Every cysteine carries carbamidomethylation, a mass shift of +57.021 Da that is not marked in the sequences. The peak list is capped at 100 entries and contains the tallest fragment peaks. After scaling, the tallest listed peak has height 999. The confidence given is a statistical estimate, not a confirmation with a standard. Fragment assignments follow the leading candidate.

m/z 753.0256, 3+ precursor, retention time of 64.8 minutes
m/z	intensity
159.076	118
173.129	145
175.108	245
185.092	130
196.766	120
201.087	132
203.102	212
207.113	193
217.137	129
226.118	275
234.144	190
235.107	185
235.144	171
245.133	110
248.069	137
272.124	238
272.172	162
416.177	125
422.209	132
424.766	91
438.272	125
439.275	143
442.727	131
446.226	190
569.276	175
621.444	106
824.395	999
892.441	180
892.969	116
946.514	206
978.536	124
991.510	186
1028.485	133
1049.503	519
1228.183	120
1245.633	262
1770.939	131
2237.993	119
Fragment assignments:
y4	422.209
y5 +F	569.276
y8 +PSA	824.395
y10 +PQ	1049.503
y12 +PV	1245.633
b2 +TT	203.102
b2-H2O	185.092
b3-H2O	272.124
a2	175.108
internal-SA	159.076
internal-AE	201.087
internal-SF-CO	207.113
internal-PQ	226.118
internal-SF	235.107
internal-SC	248.069
Leading candidate: TTSFAESCKPVPQPSAFGSMK
P(correct): 90%
Also possible: none found
PTMs: only the fixed ones; Theoretical neutral mass: 2256.0555 Da; Mass error: -0.2 ppm; Intensity explained: 55%; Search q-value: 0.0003; Precursor neutral mass: 2256.055 Da; Stretches of unproven order: S3-K9, P10-V11, P12-Q13, P14-A16, G18-K21

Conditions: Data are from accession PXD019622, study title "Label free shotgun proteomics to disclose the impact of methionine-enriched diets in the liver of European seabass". The sample was sourced from Dicentrarchus labrax. Sample conditions: material: liver; time: 85 days of feeding. The proteins were cleaved with trypsin. The measurements were made on Q Exactive.